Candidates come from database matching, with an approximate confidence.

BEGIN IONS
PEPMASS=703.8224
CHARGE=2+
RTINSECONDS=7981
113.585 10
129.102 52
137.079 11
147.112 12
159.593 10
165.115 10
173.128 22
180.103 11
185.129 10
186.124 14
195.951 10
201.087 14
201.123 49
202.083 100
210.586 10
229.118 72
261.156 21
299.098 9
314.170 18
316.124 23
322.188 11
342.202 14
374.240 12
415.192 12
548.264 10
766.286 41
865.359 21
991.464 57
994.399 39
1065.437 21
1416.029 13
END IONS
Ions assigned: 201.12 [a2] | 229.12 [b2] | 314.17 [int. ELA] | 342.20 [b3] | 766.29 [y6] | 865.36 [y7] | 994.40 [y8] | 1065.44 [y9]
Sequence: VELAEVC[Carbamidomethyl]AAC[Carbamidomethyl]ER - 0.90
Matched intensity: 37%
Bonds covered: 5 of 11
Protein match: N-acetylgalactosamine kinase (TRIADDRAFT_51952, B3RLB9)

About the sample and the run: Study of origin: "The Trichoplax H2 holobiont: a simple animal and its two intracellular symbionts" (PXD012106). Species: Trichoplax sp. H2. Recorded for this sample: material: whole animals. Digested with trypsin. Fragment spectra were generated by HCD and measured on Q Exactive.